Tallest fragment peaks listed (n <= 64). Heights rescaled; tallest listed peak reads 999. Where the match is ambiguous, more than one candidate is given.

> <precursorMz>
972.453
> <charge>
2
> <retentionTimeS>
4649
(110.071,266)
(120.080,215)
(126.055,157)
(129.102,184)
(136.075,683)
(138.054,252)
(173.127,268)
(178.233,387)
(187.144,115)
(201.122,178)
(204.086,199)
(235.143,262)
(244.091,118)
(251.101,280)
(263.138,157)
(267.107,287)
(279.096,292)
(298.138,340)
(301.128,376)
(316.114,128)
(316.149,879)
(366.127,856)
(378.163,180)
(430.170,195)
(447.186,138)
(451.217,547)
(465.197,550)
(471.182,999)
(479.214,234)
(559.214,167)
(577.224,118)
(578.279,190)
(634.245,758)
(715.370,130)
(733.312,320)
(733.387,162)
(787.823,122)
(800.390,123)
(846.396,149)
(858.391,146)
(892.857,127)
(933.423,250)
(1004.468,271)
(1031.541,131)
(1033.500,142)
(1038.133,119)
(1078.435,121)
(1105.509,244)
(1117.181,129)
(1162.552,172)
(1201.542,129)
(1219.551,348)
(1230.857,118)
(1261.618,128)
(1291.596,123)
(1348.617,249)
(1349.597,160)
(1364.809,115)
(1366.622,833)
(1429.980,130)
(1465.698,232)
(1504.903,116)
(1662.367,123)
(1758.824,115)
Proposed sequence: ISDYVFNTASLVYHEEG
Probability correct: 0.99
Competing matches: -
Modifications: none | Chemical formula: C88H126N20O30 | Theoretical neutral mass: 1942.8949 Da | Explained intensity: 75% | Backbone bonds with an ion: 12 of 16 | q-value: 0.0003 | Taxon: Homo sapiens | Neutral mass: 1942.891 Da | Residues whose order the peaks leave open: I1-S2, H14-G17
Peak assignments:
y(4)	471.182
y(5)	634.245
y(6)	733.312
y(7)	846.396
y(8)	933.423
y(9)	1004.468
y(10)	1105.509
y(11)	1219.551
y(12)	1366.622
y(13)	1465.698
b(2)	201.122
b(3)	316.149
b(4)	479.214
b(5)	578.279
y(3)-H2O	316.114
y(11)-H2O	1201.542
y(12)-H2O	1348.617
y(12)-NH3	1349.597
b(3)-H2O	298.138
a(2)	173.127
a(4)	451.217
int(YV-CO)	235.143
int(DY-CO)	251.101
int(YV)	263.138
int(HE)	267.107
int(DY)	279.096
int(YH)	301.128
int(SDY)	366.127
int(DYV)	378.163
int(YHE)	430.170
int(SDYV)	465.197
int(YHEE)	559.214
imm. H	110.071
imm. F	120.080
imm. Y	136.075

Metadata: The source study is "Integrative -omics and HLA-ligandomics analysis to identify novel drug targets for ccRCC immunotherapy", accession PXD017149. This one is from Homo sapiens. Digestion enzyme: none used. How were the spectra acquired? On LTQ Orbitrap, using HCD.